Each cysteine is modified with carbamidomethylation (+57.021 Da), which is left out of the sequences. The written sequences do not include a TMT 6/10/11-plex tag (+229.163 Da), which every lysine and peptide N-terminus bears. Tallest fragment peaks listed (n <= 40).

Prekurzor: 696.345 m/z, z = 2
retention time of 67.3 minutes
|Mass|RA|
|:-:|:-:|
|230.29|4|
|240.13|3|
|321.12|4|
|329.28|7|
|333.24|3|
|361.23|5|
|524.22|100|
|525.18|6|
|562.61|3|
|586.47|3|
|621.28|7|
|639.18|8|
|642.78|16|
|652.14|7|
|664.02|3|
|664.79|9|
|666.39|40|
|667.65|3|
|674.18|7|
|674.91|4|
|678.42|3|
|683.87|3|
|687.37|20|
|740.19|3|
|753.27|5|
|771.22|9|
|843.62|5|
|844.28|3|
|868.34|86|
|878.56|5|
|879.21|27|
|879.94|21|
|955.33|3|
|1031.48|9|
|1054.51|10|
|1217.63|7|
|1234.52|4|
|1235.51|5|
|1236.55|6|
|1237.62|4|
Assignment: MYQTN[Deamidated]SVYR
Match confidence: about even
Interpreted peaks:
y2-NH3+ 321.12
a1+ 333.24
b1+ 361.23
y4+ or b2+ 524.22
y5-H2O+ 621.28
y5+ 639.18
b3+ 652.14
parent-H2O++ 687.37
y6+ 740.19
b4+ 753.27
y7+ 868.34
b6+ 955.33
y8+ 1031.48
b7+ 1054.51
b8+ 1217.63

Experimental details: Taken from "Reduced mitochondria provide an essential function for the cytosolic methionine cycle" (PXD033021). The sample analysed here came from Paratrimastix pyriformis. The sample: material: cells; tmt channels: differential centrifugation subcellular fractions (LOPIT). Proteins were cut into peptides with trypsin. Instrument = Orbitrap Fusion; fragmentation = CID. The fragment scans are low resolution (about ±0.5 m/z).